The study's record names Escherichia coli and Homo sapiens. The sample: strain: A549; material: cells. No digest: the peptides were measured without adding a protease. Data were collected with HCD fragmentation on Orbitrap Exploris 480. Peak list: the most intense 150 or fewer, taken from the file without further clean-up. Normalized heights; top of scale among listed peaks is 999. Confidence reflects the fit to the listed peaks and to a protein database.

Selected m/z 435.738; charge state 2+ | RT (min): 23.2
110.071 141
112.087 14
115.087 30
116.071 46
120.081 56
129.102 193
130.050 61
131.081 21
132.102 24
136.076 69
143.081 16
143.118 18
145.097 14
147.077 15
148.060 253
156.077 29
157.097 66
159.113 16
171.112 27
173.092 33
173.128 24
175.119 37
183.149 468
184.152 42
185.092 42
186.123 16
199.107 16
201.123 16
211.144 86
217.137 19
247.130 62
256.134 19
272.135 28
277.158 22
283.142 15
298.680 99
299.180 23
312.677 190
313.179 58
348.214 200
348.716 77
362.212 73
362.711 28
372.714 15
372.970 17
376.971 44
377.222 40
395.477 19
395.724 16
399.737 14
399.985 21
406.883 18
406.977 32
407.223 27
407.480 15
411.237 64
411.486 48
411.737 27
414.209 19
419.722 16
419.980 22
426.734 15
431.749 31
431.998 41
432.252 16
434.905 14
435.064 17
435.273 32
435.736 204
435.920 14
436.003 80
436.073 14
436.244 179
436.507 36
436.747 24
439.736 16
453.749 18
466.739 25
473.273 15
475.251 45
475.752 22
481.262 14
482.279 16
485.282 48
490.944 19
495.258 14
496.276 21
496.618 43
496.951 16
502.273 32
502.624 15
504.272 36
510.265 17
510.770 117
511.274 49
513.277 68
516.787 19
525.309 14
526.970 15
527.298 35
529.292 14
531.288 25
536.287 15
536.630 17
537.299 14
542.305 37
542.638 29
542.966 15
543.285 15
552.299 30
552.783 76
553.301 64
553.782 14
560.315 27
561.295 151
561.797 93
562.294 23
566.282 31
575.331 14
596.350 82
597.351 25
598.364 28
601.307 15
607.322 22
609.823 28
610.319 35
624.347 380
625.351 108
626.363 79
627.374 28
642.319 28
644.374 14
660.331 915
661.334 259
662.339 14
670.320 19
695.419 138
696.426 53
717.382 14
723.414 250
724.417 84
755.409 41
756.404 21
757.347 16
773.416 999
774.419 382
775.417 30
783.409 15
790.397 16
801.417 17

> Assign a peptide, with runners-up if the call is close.
PLGREAVE
Certainty: high

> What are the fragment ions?
112.09 [imm R-NH3] | 130.05 [y1-H2O] | 143.12 [int(LG-CO)] | 148.06 [y1] | 171.11 [int(LG)] | 183.15 [a2] | 184.15 [a2 M+1] | 211.14 [b2] | 247.13 [y2] | 277.16 [b5++] | 312.68 [b6++] | 313.18 [b6++ M+1] | 362.21 [b7++] | 362.71 [b7++ M+1] | 414.21 [int(GREA)] | 426.73 [p-H2O++] | 435.74 [p++] | 536.29 [b5-NH3] | 596.35 [a6] | 597.35 [a6 M+1] | 607.32 [b6-NH3] | 624.35 [b6] | 625.35 [b6 M+1] | 642.32 [y6-H2O] | 660.33 [y6] | 661.33 [y6 M+1] | 662.34 [y6 M+2] | 695.42 [a7] | 696.43 [a7 M+1] | 723.41 [b7] | 724.42 [b7 M+1] | 755.41 [y7-H2O] | 773.42 [y7] | 774.42 [y7 M+1] | 775.42 [y7 M+2]

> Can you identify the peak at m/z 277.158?
The peak at m/z 277.158 is assigned to b5++, which represents the first 5 residues (PLGRE), charge 2+.